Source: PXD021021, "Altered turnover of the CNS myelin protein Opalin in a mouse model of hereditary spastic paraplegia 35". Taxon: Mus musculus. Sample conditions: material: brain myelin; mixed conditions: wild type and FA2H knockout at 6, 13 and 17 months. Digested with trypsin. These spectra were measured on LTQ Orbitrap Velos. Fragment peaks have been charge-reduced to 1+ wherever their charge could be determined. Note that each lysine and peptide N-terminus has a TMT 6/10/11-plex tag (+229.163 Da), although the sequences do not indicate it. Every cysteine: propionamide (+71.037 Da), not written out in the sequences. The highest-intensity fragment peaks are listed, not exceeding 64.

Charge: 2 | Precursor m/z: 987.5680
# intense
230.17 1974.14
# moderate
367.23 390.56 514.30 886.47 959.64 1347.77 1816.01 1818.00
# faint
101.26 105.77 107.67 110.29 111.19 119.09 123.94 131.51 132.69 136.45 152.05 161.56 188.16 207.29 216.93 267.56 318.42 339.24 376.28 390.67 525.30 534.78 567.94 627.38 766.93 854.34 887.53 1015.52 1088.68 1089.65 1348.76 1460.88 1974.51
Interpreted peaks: 376.28 (y1 +K) | 959.64 (y4 +PKE) | 1088.68 (y5 +E) | 1347.77 (y8 +SGD) | 1460.88 (y9 +I) | 367.23 (b1 +H) | 514.30 (b2 +F) | 627.38 (b3 +I) | 886.47 (b6 +SGD) | 1015.52 (b7 +E) | 339.24 (a1) | 1974.14 (precursor) | 230.17 (intact tag)
Interpretation: HFISGDEPKEK [0.99]
Modifications: only the fixed ones
Mass error: +1.2 ppm
Share of listed intensity explained: 59%
Cleavages seen: 6 of 10
Protein match: 2',3'-cyclic-nucleotide 3'-phosphodiesterase (Cnp, P16330)
Protein positions: 224-234
Protein's organism: Mus musculus
Observed mass: 1973.121 Da